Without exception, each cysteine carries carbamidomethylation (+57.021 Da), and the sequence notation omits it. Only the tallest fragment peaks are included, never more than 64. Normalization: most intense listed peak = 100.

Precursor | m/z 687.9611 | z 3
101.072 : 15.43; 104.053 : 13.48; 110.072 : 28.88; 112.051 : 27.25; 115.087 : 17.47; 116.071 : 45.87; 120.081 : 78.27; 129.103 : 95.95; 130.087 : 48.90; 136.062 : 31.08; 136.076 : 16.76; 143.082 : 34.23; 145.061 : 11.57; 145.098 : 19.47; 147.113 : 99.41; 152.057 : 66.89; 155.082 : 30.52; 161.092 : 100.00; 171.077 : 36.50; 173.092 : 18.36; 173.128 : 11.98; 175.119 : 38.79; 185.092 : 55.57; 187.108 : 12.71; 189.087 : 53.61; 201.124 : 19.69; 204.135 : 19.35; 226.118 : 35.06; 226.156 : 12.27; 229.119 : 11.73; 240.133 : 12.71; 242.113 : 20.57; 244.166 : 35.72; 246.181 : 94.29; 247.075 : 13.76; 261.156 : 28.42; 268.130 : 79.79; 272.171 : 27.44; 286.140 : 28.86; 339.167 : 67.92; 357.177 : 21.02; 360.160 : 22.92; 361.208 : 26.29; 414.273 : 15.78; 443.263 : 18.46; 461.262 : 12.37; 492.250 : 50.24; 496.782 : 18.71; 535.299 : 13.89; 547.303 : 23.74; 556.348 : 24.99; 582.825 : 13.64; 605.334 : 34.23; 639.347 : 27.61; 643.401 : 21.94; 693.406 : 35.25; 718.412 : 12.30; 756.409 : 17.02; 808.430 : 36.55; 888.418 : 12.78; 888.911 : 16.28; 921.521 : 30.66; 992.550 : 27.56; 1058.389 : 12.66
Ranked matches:
#1 TSASRVDS(+79.97)DDDDLIMDVK (confidence 65%)
#2 TSAS(+79.97)RVDSDDDDLIMDVK (confidence 25%)
From protein: Rad60/SUMO-like domain-containing protein (NCU07957, Q7S928)
Protein positions: 112-129
Organism: Neurospora crassa
Precursor neutral mass: 2060.861 Da
Assignments for the leading candidate: 104.05 (imm M), 129.10 (y1-H2O), 130.09 (y1-NH3), 147.11 (y1), 161.09 (a2), 171.08 (b2-H2O), 189.09 (b2), 242.11 (b3-H2O), 246.18 (y2), 360.16 (int IMD), 361.21 (y3), 492.25 (y4), 605.33 (y5), 718.41 (y6), 888.42 (y16-H3PO4 2+)

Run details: The specimen is from Neurospora crassa. Protein digestion was performed with trypsin. Recorded on Q Exactive.